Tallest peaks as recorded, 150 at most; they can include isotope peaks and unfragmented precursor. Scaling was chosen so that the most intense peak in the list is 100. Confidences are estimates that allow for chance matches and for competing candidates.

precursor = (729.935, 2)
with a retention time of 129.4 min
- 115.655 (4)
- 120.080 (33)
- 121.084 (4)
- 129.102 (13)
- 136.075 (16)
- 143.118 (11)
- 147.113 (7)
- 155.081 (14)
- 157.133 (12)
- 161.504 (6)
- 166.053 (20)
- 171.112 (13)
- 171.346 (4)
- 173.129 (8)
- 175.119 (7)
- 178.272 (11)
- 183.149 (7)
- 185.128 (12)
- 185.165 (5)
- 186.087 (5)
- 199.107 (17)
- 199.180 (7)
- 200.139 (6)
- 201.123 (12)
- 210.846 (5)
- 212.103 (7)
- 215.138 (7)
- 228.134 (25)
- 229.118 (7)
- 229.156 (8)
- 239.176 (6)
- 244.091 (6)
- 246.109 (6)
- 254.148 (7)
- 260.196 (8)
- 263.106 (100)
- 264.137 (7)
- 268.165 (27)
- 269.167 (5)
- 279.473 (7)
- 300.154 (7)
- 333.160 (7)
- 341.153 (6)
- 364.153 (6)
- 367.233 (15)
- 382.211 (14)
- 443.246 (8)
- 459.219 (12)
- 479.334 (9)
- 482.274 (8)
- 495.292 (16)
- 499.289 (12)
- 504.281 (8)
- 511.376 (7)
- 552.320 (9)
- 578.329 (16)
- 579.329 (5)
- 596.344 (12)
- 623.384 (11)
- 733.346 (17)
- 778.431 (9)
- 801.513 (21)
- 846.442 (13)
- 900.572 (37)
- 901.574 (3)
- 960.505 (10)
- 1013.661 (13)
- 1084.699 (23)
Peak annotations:
147.113: y1
260.196: y2
801.513: y7
900.572: y8
1013.661: y9
1084.699: y10
228.134: b3
129.102: y1-H2O
382.211: b5-CH4SO
495.292: b6-CH4SO
200.139: a3
901.574: y8 M+1
Possible peptides:
1) GGLM(+15.99)ALVVSLIELK, confident
Modifications: oxidation on M4
Calculated monoisotopic mass: 1457.8527 Da
Matched intensity: 23%
Backbone bonds with an ion: 7 of 13
Neutral mass: 1457.855 Da
Order not shown by the fragments: G1-L3, V8-E12

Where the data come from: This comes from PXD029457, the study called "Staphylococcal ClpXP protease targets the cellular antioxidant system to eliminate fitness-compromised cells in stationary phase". The origin of the sample is Staphylococcus aureus. Digestion enzyme: trypsin. These spectra were measured on Orbitrap Fusion Lumos.